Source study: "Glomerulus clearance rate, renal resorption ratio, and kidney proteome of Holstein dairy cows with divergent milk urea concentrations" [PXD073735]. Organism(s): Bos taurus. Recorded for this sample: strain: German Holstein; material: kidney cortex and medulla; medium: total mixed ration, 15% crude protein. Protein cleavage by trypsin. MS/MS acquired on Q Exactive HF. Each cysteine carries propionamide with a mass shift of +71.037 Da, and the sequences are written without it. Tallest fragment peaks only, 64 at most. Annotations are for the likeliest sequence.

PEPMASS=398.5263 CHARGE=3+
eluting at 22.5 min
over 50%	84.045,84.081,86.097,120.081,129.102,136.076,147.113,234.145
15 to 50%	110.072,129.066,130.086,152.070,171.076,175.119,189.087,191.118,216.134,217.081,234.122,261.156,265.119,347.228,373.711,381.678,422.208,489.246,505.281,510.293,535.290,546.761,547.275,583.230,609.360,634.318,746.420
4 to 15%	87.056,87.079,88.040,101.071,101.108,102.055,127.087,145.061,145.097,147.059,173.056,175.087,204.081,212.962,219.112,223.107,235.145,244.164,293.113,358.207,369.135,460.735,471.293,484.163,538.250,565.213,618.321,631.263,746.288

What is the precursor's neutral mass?
In daltons, 1192.557, from (m/z − 1.00728) × 3.

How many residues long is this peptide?
Length: 10 residues.

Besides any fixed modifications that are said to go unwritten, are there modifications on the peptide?
No, none.

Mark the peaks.
y1 +K 147.113, y2 +S 234.145, y3 +L 347.228, y4 +Y 510.293, y5 +V 609.360, y6 +H 746.420, y6++ 373.711, y7++ +C 460.735, y8++ +G 489.246, y9++ +D 546.761, b2 +TD 217.081, y1-H2O 129.102, y1-NH3 130.086, y2-H2O 216.134, y9-NH3++ 538.250, a2 189.087, internal-DG-CO 145.061, internal-DG 173.056, internal-GCH 369.135, internal-DGCH 484.163, imm K-NH3 84.081, imm L/I 86.097, imm D 88.040, imm K 101.108, imm H 110.072, imm Y 136.076

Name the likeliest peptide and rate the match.
TDGCHVYLSK
P(correct): 0.99

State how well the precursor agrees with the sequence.
The mass error is +2.0 ppm, as the calculated m/z is 398.5255.

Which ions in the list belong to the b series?
b2.